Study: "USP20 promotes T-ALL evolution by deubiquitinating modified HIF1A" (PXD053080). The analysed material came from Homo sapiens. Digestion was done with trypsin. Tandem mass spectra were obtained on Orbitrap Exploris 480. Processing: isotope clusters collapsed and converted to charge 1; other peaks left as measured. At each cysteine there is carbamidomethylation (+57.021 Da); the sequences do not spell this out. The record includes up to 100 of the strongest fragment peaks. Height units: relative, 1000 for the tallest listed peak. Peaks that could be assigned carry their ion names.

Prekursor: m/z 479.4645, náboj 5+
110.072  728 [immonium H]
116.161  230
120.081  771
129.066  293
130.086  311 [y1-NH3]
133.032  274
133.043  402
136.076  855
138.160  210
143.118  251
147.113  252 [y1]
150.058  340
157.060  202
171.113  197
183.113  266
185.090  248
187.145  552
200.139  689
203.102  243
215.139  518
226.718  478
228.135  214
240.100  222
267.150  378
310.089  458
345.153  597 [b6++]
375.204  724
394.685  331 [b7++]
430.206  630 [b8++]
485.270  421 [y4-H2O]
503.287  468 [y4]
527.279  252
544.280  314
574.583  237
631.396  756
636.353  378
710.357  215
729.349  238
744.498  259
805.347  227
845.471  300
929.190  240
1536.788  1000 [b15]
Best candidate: HEDLGHVALSLVHAGALGIEQVK (0.90)
Chemical formula: C106H173N31O32; Backbone bonds with an ion: 6 of 22; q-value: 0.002